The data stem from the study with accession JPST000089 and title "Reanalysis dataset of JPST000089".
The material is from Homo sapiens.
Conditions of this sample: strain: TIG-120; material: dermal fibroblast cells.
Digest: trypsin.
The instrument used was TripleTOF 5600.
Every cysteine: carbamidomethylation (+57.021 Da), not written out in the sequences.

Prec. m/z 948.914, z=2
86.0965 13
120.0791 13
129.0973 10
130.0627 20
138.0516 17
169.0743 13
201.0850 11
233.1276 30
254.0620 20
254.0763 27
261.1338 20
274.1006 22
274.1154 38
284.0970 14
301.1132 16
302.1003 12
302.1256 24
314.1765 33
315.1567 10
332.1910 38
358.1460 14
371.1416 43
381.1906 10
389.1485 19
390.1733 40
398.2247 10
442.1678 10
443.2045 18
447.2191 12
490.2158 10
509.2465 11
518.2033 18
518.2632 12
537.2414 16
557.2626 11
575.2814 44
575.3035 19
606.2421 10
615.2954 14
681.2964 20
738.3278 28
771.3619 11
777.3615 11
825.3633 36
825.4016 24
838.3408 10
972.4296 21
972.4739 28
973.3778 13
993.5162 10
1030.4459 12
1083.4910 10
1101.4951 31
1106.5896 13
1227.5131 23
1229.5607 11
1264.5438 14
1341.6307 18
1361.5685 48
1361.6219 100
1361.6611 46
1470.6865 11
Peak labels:
120.0791,Imm-F
274.1154,a2
301.1132,int. GADG
332.1910,y4
371.1416,b3-H2O
389.1485,b3
447.2191,y5
518.2033,b4-H2O
518.2632,y6
557.2626,y7-H2O
575.2814,y7
681.2964,y13 2+
738.3278,y8
825.3633,y9
972.4296,y10
1083.4910,y11-H2O
1101.4951,y11
1264.5438,y12
1361.5685,b11-H2O
1361.6219,y13
Call: DWSFPYEFSYGADGGAK, near certain, 99%
PTMs: none
Formula: C89H113N19O28
Source protein: Atlastin-1 (ATL1, Q8WXF7)
Location: 218-234
Protein's organism: Homo sapiens